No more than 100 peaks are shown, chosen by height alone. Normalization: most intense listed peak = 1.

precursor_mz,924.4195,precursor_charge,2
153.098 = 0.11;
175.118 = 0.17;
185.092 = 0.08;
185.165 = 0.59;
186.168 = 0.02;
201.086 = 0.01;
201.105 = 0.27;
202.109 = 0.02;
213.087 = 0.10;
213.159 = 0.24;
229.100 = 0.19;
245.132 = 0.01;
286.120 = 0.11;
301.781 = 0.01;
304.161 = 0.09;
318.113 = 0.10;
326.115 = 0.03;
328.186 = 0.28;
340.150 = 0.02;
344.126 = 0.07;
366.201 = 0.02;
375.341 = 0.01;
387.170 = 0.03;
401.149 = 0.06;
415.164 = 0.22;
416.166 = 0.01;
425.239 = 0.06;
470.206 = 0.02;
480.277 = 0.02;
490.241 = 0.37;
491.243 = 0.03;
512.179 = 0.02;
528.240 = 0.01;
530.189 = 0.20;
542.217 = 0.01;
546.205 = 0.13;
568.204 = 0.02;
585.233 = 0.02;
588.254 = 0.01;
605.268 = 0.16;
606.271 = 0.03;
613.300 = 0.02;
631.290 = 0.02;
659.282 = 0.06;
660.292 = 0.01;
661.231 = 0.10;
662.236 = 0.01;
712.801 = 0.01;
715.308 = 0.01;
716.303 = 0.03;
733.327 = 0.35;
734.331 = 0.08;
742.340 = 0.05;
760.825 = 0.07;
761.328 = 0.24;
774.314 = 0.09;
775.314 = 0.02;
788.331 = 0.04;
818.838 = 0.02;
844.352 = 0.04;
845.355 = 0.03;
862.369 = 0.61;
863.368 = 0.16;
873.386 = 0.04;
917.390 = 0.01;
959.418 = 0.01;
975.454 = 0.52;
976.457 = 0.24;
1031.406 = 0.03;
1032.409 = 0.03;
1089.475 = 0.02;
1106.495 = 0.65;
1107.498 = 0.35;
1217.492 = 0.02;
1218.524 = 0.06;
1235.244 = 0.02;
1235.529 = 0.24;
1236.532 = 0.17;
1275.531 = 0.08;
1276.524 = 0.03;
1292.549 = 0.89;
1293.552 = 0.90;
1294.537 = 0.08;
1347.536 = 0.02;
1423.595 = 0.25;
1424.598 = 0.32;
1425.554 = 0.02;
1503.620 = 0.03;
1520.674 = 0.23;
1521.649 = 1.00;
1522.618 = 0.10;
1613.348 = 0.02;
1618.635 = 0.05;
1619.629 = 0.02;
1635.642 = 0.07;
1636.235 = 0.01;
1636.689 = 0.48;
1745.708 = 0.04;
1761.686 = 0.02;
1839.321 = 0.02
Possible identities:
1. IVDPMGEMLEQDWER, probability 0.99
Modifications: none; Formula: C79H122N20O27S2; Precursor mass error: +0.8 ppm; Share of listed intensity explained: 74%; Backbone bonds with an ion: 13 of 14; Neutral mass: 1846.824 Da; Order not shown by the fragments: I1-V2
Fragment ions: 1293.552 -> y10 isotope, 1292.549 -> y10, 1106.495 -> y8, 862.369 -> y6, 185.165 -> a2, 975.454 -> y7, 490.241 -> y3, 733.327 -> y5, 1107.498 -> y8 isotope, 1424.598 -> y11 isotope, 328.186 -> b3, 201.105 -> int(PM-CO), 1423.595 -> y11, 213.159 -> b2, 1235.529 -> y9, 976.457 -> y7 isotope, 415.164 -> int(PMGE), 229.100 -> int(PM), 175.118 -> y1, 1236.532 -> y9 isotope, 863.368 -> y6 isotope, 605.268 -> y4, 546.205 -> int(PMGEM), 286.120 -> int(PMG), 213.087 -> int(DP), 318.113 -> int(MGE), 304.161 -> y2, 734.331 -> y5 isotope, 1275.531 -> y10-NH3, 185.092 -> int(DP-CO), 344.126 -> int(DPM), 760.825 -> y12²⁺, 401.149 -> int(DPMG), 425.239 -> b4, 1218.524 -> y9-NH3, 742.340 -> b7, 1618.635 -> y13-NH3, 873.386 -> b8, 844.352 -> y6-H2O, 845.355 -> y6-H2O isotope, 606.271 -> y4 isotope, 491.243 -> y3 isotope, 716.303 -> y5-NH3, 1503.620 -> y12-NH3, 1276.524 -> y10-NH3 isotope, 1619.629 -> y13-NH3 isotope, 202.109 -> int(PM-CO) isotope, 186.168 -> a2 isotope, 1089.475 -> y8-NH3, 613.300 -> b6, 715.308 -> y5-H2O, 416.166 -> int(PMGE) isotope, 245.132 -> int(ML)

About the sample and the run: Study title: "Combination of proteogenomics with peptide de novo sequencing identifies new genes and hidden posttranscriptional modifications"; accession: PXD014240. Sample source (organism): Sordaria macrospora. Experimental condition: strain: R19027 (wild type); genotype: wild type; genome: PRJNA391581; material: mycelium; time: 7 days; medium: BMM liquid medium; method: trypsin digestion, pH 8. The digestion used trypsin.